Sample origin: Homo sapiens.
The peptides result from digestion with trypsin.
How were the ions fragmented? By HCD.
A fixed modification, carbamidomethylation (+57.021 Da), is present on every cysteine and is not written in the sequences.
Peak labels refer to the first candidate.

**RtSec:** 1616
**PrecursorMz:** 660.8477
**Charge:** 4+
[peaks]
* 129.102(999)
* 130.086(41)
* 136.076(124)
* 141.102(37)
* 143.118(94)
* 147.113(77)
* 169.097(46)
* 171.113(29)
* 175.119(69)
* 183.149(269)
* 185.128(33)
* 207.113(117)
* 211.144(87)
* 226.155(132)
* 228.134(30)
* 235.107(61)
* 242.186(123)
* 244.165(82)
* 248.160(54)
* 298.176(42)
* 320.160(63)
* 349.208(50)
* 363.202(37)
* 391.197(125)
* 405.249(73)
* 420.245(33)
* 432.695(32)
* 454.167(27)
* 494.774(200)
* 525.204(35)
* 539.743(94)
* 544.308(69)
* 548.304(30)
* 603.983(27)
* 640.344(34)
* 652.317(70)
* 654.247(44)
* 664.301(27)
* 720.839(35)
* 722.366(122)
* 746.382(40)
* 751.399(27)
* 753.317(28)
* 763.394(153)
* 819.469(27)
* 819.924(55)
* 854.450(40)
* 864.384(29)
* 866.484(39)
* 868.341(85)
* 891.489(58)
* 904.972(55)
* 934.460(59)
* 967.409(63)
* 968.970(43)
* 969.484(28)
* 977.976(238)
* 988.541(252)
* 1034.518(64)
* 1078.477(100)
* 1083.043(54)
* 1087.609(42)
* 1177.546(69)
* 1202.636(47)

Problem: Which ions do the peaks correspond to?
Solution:
y_1 +K	147.113
y_2 +T	248.160
y_3 +T	349.208
y_4 +A	420.245
y_5 +Q	548.304
y_7 +SQ	763.394
y_8 +K	891.489
y_9 +P	988.541
y_9++	494.774
y_10 +V	1087.609
y_10++	544.308
y_11 +D	1202.636
y_14++ +AEV	751.399
y_15++ +H	819.924
y_18++ +GGD	934.460
y_19++ +S	977.976
y_19+++	652.317
y_20++ +I	1034.518
y_21++ +P	1083.043
y_21+++	722.366
b_2 +IK	242.186
b_3 +Y	405.249
y_1-H2O	129.102
y_1-NH3	130.086
y_19-H2O++	968.970
internal-AP-CO	141.102
internal-AP	169.097
internal-PI-CO	183.149
internal-YA-CO	207.113
internal-PI	211.144
internal-PK	226.155
internal-YA	235.107
internal-PIS	298.176
internal-KYA	363.202
internal-PKSQQA	640.344
Y immonium	136.076

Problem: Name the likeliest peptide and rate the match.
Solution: IKYAPISGGDHAEVDVPKSQQATTK (prob. 99%)